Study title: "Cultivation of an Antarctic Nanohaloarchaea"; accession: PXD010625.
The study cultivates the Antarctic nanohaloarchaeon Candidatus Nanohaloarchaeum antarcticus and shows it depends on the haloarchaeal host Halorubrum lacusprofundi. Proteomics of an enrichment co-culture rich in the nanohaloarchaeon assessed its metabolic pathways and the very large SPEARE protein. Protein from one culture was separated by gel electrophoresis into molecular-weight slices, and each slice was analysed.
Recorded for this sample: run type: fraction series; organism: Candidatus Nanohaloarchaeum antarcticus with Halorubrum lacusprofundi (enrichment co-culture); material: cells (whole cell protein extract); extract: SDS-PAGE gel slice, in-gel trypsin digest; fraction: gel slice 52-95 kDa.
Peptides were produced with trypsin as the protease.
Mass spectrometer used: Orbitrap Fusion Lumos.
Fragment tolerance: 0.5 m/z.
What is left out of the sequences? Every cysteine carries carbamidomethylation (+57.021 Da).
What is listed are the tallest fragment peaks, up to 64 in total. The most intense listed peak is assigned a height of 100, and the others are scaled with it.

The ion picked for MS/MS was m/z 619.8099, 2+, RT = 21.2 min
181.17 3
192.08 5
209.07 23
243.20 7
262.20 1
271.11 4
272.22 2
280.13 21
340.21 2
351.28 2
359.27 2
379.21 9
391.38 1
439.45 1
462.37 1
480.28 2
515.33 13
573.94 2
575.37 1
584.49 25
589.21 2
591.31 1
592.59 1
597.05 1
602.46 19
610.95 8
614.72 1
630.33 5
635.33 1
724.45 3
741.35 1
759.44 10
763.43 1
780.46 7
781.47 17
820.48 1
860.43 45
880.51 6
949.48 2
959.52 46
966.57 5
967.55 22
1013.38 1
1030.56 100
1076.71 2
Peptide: AHAVTEDGVSPR
Assignment confidence: very strong
Elemental formula: C51H83N17O19 | Calculated monoisotopic mass: 1237.6051 Da | Share of listed intensity explained: 85% | Bond coverage: 10 of 11 | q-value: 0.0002 | Residues whose order the peaks leave open: P11-R12
Peak labels:
181.17 3 a2
192.08 5 b2-NH3
209.07 23 b2
243.20 7 none
262.20 1 b3-H2O
271.11 4 none
272.22 2 y2
280.13 21 b3
340.21 2 none
351.28 2 a4
359.27 2 y3
379.21 9 b4
391.38 1 none
439.45 1 none
462.37 1 none
480.28 2 b5
515.33 13 y5
573.94 2 none
575.37 1 none
584.49 25 y11²⁺
589.21 2 none
591.31 1 b6-H2O
592.59 1 none
597.05 1 none
602.46 19 none
610.95 8 prec-H2O²⁺
614.72 1 none
630.33 5 y6
635.33 1 none
724.45 3 b7
741.35 1 y7-H2O
759.44 10 y7
763.43 1 none
780.46 7 none
781.47 17 b8
820.48 1 none
860.43 45 y8
880.51 6 b9
949.48 2 b10-H2O
959.52 46 y9
966.57 5 none
967.55 22 b10
1013.38 1 none
1030.56 100 y10
1076.71 2 none